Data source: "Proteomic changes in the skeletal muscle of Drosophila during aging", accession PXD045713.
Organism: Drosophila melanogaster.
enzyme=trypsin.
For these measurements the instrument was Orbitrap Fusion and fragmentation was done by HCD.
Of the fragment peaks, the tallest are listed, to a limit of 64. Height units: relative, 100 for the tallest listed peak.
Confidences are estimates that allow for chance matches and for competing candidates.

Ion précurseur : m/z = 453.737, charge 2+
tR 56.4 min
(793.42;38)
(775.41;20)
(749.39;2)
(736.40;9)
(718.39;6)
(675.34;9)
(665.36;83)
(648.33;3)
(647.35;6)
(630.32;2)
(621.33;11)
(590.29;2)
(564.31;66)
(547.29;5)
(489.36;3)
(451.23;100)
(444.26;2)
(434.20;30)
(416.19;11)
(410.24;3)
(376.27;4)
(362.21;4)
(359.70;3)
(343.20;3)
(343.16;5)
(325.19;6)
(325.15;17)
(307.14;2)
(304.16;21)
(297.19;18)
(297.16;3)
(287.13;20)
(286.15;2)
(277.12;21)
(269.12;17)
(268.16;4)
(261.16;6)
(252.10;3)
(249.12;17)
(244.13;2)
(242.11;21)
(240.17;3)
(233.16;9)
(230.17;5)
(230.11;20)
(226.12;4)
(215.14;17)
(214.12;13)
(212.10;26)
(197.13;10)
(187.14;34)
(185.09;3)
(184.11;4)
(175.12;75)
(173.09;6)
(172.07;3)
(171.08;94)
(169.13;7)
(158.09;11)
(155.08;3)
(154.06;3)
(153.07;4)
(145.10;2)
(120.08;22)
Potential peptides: {"[+42.0106]-AGATLFER": "99%"}
Modifications: acetylation on the N-terminus
Elemental formula: C40H63N11O13
Calculated monoisotopic mass: 905.4607 Da
Protein: 26S proteasome non-ATPase regulatory subunit 11 (Rpn6, Q7KLV9)
Position in protein: 2-9
Organism: Drosophila melanogaster
Measured neutral mass: 905.459 Da
Assigned peaks: 175.12 = y1 | 304.16 = y2 | 451.23 = y3 | 564.31 = y4 | 665.36 = y5 | 736.40 = y6 | 793.42 = y7 | 171.08 = b2 | 242.11 = b3 | 343.16 = b4 | 158.09 = y1-NH3 | 286.15 = y2-H2O | 287.13 = y2-NH3 | 434.20 = y3-NH3 | 547.29 = y4-NH3 | 647.35 = y5-H2O | 648.33 = y5-NH3 | 718.39 = y6-H2O | 359.70 = y6-H2O²⁺ | 775.41 = y7-H2O | 153.07 = b2-H2O | 325.15 = b4-H2O | 214.12 = a3 | 145.10 = internal AT-CO | 155.08 = internal AT-H2O | 173.09 = internal AT | 187.14 = internal TL-CO | 197.13 = internal TL-H2O | 212.10 = internal GAT-H2O | 215.14 = internal TL | 230.11 = internal GAT | 233.16 = internal LF-CO | 249.12 = internal FE-CO | 261.16 = internal LF | 277.12 = internal FE | 343.20 = internal GATL | 362.21 = internal TLF | 120.08 = imm. F